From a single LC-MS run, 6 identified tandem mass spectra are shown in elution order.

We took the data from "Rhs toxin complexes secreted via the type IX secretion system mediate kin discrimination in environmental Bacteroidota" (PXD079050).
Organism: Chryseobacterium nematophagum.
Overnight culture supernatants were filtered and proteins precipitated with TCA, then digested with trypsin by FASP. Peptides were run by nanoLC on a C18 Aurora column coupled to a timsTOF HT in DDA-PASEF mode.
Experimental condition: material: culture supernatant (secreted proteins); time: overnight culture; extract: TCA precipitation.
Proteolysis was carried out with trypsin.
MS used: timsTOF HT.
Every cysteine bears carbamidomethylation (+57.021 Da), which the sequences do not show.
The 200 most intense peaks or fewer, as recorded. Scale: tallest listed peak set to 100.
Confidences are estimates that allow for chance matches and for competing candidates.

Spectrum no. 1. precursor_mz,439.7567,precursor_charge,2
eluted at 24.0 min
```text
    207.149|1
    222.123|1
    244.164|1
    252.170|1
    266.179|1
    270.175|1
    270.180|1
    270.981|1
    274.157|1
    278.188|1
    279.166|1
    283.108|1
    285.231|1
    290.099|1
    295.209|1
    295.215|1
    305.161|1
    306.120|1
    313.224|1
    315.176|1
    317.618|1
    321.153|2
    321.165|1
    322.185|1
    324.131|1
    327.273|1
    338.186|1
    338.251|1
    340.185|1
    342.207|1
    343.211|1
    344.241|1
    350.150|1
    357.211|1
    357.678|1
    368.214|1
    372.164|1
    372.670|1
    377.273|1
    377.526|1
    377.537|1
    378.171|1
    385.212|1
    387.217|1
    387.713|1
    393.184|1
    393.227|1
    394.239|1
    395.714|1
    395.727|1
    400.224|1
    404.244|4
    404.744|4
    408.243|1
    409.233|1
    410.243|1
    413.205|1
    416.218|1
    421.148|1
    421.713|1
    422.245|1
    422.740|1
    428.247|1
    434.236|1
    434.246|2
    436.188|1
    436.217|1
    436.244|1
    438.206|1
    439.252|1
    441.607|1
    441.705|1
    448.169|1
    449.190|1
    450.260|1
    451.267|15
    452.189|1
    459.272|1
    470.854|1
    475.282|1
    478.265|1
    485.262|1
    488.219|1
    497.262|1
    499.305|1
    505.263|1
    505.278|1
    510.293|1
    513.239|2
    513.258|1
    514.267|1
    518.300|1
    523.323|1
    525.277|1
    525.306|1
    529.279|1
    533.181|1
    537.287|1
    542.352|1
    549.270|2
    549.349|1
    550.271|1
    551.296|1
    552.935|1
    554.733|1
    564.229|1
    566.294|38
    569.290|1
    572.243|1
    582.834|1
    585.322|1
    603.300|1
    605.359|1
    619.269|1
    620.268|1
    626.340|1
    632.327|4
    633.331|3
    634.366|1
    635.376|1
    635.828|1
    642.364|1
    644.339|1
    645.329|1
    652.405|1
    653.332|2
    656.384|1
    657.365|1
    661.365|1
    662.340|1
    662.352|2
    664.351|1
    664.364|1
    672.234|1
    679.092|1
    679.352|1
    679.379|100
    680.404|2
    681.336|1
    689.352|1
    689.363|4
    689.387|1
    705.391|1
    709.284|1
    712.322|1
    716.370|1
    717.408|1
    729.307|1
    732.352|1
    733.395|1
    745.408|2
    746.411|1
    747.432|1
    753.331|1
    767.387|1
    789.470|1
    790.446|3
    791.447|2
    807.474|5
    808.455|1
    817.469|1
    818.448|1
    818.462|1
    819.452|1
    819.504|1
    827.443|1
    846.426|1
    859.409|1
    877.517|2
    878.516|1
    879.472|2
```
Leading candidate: AKLDLYR
Posterior probability: 99%
Modifications: none | Theoretical neutral mass: 877.5022 Da | Error: -3.8 ppm | Share of listed intensity explained: 66% | Source protein: SusC/RagA family TonB-linked outer membrane protein (D1632_13015, A0A3M7L928) | Measured neutral mass: 877.499 Da | Order not fixed by the main ion series: Y6-R7
Explained peaks: 679.38 [y5], 566.29 [y4], 451.27 [y3], 807.47 [y6], 404.24 [y6^2], 790.45 [y6-17], 662.35 [y5-17], 791.45 [y6-17+i], 321.15 [y2-17], 549.27 [y4-17], 878.52 [precursor], 313.22 [b3], 395.73 [y6-17^2], 523.32 [b5-18], 338.19 [y2], 357.21 [int. KLD], 295.22 [b3-18], 661.37 [y5-18], 410.24 [b4-18], 428.25 [b4], 285.23 [a3], 505.26 [int. LDLY], 789.47 [y6-18]

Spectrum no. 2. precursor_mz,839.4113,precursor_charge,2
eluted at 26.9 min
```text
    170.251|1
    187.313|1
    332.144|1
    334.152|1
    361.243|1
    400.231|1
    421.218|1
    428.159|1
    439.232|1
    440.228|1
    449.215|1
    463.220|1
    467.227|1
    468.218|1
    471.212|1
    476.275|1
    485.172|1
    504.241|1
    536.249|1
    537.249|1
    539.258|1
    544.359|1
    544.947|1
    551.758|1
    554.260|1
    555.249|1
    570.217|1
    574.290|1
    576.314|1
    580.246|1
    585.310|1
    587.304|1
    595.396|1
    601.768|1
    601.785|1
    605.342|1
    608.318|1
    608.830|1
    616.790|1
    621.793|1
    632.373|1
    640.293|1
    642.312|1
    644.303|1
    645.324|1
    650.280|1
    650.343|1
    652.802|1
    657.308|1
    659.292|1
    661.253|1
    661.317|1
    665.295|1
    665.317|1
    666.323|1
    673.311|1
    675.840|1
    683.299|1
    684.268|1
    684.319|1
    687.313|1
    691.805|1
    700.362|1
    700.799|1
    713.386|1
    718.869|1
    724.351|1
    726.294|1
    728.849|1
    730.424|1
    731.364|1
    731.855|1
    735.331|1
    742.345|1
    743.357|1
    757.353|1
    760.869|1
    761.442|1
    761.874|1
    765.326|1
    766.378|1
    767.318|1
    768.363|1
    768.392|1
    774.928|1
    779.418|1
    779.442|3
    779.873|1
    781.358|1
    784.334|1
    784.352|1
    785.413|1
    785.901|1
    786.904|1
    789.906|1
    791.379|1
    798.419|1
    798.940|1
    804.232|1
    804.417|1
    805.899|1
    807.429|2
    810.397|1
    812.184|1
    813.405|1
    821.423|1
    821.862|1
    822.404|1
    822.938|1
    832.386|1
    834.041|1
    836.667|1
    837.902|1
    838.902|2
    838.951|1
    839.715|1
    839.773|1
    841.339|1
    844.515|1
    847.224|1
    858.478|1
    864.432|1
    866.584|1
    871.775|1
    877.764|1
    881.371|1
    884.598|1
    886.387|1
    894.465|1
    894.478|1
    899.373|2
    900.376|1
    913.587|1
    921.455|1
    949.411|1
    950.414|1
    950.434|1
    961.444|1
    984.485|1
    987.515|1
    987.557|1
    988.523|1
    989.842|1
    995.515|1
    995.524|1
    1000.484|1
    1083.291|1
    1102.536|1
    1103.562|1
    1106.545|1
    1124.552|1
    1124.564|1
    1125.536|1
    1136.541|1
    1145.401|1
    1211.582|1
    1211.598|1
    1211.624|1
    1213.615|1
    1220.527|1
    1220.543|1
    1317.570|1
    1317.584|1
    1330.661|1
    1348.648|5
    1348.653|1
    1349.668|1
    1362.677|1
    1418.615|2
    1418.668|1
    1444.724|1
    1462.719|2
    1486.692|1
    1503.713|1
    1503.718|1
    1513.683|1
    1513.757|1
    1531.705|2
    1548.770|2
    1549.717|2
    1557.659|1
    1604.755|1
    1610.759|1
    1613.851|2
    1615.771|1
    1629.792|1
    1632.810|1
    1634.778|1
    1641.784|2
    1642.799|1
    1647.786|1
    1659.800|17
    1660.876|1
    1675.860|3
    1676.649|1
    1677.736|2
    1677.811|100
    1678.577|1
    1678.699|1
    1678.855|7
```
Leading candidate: ESIHSETDFRDTLK
Posterior probability: 90%
Modifications: none | Theoretical neutral mass: 1676.8006 Da | Error: +4.4 ppm | Share of listed intensity explained: 62% | Source protein: Phospho-sugar mutase (D1632_11660, A0A3M7L8J5) | Measured neutral mass: 1676.808 Da | Order not fixed by the main ion series: none
Explained peaks: 1677.81 [precursor], 1348.65 [y11], 779.44 [y6], 1531.71 [b13], 899.37 [b8], 1418.62 [b12], 1548.77 [y13], 467.23 [b4], 683.30 [b6], 900.38 [b8+i], 1211.60 [y10], 1513.68 [b13-18], 554.26 [b5], 995.52 [y8], 757.35 [b13-18^2], 894.47 [y7], 1124.56 [y9], 1444.72 [y12-17], 731.36 [y12^2], 881.37 [b8-18], 1106.55 [y9-18], 659.29 [b11^2], 665.30 [b6-18], 361.24 [y3], 766.38 [y13-17^2], 476.28 [y4], 784.35 [b7], 439.23 [y7-17^2], 449.22 [b4-18], 1503.71 [a13], 536.25 [b5-18], 761.44 [y6-18], 632.37 [y5], 601.77 [b10^2], 537.25 [b5-18+i], 650.28 [b11-18^2], 1317.57 [b11], 700.80 [b12-18^2]

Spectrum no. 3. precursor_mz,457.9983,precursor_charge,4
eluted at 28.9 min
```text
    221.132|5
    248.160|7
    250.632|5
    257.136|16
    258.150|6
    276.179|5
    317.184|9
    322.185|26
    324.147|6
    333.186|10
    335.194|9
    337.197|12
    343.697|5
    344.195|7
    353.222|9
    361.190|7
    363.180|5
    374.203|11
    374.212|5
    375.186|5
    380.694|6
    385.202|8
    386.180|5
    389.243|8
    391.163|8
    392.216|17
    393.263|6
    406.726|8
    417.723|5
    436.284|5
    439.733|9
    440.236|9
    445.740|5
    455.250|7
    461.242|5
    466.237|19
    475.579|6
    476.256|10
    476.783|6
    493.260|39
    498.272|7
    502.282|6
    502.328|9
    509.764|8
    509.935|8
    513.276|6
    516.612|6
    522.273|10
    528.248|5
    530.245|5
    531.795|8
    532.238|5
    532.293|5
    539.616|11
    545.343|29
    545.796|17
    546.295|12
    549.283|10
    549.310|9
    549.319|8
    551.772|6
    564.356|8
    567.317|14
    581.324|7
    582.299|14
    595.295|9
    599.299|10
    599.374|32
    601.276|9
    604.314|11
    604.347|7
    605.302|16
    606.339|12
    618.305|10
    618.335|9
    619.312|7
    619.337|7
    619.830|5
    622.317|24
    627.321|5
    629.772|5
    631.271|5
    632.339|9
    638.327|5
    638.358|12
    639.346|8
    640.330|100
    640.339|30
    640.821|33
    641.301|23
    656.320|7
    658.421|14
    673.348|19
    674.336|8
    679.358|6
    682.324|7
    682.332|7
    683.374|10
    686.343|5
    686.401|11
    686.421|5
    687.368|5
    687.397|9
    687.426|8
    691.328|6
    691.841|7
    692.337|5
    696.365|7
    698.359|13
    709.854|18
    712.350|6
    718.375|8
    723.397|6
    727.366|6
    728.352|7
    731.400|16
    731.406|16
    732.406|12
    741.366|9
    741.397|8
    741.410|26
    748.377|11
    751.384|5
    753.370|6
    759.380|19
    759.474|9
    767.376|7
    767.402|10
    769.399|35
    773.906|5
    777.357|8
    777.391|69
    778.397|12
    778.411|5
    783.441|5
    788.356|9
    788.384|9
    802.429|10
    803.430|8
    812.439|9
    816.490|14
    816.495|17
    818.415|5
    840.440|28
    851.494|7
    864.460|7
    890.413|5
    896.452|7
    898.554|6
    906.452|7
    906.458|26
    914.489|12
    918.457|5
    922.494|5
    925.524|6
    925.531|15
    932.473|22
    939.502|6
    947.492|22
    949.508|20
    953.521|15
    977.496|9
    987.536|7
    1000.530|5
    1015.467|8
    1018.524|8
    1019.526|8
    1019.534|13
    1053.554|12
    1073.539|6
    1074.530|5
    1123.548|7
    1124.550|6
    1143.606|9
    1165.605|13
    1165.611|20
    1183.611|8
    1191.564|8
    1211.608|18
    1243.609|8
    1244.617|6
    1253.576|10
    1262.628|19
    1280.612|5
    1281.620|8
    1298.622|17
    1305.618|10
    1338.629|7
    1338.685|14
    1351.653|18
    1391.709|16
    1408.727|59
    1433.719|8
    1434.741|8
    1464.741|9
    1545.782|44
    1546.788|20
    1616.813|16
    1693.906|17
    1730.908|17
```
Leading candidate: VLAHKDFAGLHFTGSTK
Posterior probability: 99%
Modifications: none | Theoretical neutral mass: 1827.9632 Da | Error: +0.5 ppm | Share of listed intensity explained: 28% | Source protein: L-glutamate gamma-semialdehyde dehydrogenase (pruA, A0A3M7TFQ5) | Measured neutral mass: 1827.964 Da | Order not fixed by the main ion series: V1-L2, T16-K17
Explained peaks: 640.33 [y6], 777.39 [y7], 1408.73 [y13], 1545.78 [y14], 493.26 [y5], 640.82 [y12^2], 622.32 [y6-18], 947.49 [y9], 1546.79 [y14+i], 1262.63 [y12-18], 759.38 [y7-18], 392.22 [y4], 1391.71 [y13-17], 1616.81 [y15], 1165.61 [y11], 778.40 [y7+i], 337.20 [int. AHK], 539.62 [y15^3], 374.20 [y4-18], 335.19 [y3], 317.18 [y3-18], 509.76 [y10^2], 1019.53 [y10+i], 391.16 [int. DFAG], 1018.52 [y10], 248.16 [y2], 696.37 [y13-17^2], 864.46 [b8-18], 939.50 [b9], 922.49 [b9-17], 1000.53 [y10-18], 375.19 [y4-17], 445.74 [y8^2], 1280.61 [y12]

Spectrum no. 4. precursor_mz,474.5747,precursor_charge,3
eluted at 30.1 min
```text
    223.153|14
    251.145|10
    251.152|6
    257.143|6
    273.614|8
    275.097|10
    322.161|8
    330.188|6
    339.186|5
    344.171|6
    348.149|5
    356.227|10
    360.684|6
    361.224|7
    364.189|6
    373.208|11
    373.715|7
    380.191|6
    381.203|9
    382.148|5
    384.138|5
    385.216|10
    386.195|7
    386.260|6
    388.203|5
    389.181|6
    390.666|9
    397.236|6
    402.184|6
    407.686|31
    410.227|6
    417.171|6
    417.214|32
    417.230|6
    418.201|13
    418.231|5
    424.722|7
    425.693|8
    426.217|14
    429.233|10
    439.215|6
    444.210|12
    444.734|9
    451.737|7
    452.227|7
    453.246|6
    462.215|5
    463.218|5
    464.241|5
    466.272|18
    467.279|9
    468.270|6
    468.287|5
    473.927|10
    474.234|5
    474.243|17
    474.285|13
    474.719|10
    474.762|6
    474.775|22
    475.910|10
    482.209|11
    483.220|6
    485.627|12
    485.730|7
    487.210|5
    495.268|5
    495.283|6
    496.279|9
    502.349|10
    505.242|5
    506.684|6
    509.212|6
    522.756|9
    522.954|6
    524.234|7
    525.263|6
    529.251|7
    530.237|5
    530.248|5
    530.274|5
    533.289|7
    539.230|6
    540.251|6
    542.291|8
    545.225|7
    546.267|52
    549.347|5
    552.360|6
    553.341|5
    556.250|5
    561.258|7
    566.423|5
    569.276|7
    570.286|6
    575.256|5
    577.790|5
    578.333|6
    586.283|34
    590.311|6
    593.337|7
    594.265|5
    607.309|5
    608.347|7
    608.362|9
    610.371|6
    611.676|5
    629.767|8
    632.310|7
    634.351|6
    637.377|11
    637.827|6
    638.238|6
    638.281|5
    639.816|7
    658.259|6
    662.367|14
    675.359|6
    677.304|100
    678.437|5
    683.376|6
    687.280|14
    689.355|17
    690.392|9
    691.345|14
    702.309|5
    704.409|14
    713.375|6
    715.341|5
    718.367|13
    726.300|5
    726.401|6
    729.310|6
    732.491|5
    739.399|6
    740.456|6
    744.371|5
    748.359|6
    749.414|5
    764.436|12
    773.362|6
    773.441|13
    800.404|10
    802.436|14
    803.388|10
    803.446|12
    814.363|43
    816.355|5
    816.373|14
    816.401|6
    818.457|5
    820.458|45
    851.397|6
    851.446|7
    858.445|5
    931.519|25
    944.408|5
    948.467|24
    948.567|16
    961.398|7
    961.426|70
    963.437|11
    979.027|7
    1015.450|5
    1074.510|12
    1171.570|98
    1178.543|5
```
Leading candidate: HIPIFHMEAGNR
Posterior probability: 99%
Modifications: none | Theoretical neutral mass: 1420.7034 Da | Error: -0.8 ppm | Share of listed intensity explained: 31% | Measured neutral mass: 1420.702 Da | Order not fixed by the main ion series: H1-I2, A9-R12
Explained peaks: 677.30 [y6], 1171.57 [y10], 961.43 [y8], 546.27 [y5], 814.36 [y7], 586.28 [y10^2], 417.21 [y4], 407.69 [y7^2], 223.15 [a2], 1074.51 [y9], 373.21 [b6^2], 608.36 [b5], 529.25 [y9-17^2], 251.15 [b2], 330.19 [b3-18], 495.27 [int. PIFH], 858.45 [b7-18], 944.41 [y8-17]

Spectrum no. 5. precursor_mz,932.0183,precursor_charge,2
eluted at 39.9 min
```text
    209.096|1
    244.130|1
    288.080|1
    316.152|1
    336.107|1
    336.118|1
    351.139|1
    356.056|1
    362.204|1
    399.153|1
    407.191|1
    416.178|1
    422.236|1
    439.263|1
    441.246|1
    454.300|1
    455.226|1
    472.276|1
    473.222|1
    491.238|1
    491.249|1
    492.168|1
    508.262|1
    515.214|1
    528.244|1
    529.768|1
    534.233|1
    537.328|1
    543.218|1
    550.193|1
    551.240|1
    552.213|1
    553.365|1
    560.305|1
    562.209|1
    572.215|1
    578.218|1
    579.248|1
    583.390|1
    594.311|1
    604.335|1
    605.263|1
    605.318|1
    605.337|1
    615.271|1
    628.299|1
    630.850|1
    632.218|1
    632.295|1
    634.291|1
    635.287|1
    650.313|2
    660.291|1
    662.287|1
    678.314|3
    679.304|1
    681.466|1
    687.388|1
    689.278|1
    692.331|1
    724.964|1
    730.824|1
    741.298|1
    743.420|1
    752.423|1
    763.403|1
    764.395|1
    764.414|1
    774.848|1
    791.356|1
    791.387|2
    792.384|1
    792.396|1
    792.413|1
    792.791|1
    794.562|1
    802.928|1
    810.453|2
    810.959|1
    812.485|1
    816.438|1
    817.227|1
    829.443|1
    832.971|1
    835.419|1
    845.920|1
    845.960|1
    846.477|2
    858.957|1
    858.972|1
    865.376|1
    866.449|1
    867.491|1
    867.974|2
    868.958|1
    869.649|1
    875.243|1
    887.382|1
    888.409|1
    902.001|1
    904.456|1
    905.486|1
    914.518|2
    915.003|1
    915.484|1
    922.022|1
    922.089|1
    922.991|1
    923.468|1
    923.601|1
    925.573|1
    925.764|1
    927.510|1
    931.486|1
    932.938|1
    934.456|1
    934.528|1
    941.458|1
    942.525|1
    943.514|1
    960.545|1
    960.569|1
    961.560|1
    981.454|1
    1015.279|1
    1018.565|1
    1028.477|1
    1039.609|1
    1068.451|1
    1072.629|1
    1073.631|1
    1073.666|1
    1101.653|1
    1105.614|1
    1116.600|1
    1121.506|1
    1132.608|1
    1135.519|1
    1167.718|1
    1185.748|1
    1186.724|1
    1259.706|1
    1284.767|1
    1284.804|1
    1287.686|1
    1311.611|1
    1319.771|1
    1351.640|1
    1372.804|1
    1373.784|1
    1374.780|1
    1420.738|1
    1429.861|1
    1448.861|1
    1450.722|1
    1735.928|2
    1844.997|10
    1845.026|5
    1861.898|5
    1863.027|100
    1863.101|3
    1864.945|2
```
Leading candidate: KDGDYVILLNKIETNK
Posterior probability: 90%
Modifications: none | Theoretical neutral mass: 1862.0149 Da | Error: +3.8 ppm | Share of listed intensity explained: 57% | Measured neutral mass: 1862.022 Da | Order not fixed by the main ion series: G3-D4, N10-K11, T14-N15
Explained peaks: 1863.03 [precursor], 678.31 [b6], 867.97 [y15^2], 791.39 [b7], 650.31 [a6], 846.48 [y7], 810.45 [y14^2], 416.18 [b4], 829.44 [y7-17], 660.29 [b6-18], 792.38 [b7+i], 1072.63 [y9], 1073.63 [y9+i], 763.40 [a7], 810.96 [y14^2+i], 792.40 [b7+i], 858.96 [b15^2], 1284.80 [y11], 1372.80 [b12], 579.25 [b5], 942.53 [y8-17], 491.25 [y4], 604.34 [y5], 244.13 [b2], 562.21 [b5-17], 362.20 [y3], 399.15 [b4-17], 1259.71 [b11], 1167.72 [y10-18], 922.99 [precursor-18^2], 1429.86 [y12-18]

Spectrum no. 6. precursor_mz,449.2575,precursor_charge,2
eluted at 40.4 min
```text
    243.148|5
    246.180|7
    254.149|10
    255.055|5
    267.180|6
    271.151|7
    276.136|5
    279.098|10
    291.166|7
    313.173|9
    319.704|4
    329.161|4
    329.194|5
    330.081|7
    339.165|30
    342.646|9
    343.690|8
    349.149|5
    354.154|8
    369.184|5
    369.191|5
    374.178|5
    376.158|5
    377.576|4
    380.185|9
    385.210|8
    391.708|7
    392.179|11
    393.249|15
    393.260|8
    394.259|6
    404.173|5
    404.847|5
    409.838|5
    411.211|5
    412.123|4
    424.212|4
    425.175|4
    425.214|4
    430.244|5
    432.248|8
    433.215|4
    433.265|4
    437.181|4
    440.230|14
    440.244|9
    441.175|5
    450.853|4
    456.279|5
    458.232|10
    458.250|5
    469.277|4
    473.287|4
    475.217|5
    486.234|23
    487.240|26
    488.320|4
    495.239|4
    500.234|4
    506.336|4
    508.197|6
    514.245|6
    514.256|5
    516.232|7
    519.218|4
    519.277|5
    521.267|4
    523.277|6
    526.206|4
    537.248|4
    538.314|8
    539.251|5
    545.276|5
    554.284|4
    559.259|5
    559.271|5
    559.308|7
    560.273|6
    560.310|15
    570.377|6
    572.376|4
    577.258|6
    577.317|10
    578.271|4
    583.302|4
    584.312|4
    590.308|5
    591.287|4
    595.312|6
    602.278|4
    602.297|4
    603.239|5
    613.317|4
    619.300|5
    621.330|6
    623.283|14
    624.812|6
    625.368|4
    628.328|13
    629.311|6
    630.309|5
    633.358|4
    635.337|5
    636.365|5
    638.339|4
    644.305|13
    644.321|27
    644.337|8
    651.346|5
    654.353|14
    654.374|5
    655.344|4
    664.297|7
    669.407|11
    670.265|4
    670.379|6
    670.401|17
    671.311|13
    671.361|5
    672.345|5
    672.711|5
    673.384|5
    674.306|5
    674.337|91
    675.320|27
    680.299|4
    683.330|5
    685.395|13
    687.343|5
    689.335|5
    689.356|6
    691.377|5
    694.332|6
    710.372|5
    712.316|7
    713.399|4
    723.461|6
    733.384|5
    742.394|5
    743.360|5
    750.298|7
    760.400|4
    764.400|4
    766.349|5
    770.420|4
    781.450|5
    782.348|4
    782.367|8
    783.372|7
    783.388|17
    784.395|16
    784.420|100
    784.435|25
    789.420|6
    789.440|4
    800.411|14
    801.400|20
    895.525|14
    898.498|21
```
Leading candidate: IDYIFVK
Posterior probability: 90%
Modifications: none | Theoretical neutral mass: 896.5008 Da | Error: -0.3 ppm | Share of listed intensity explained: 11% | Measured neutral mass: 896.500 Da | Order not fixed by the main ion series: D2-Y3, V6-K7
Explained peaks: 784.42 [y6], 393.25 [y3], 392.18 [b3], 246.18 [y2], 733.38 [b6-18], 506.34 [y4], 488.32 [y4-18]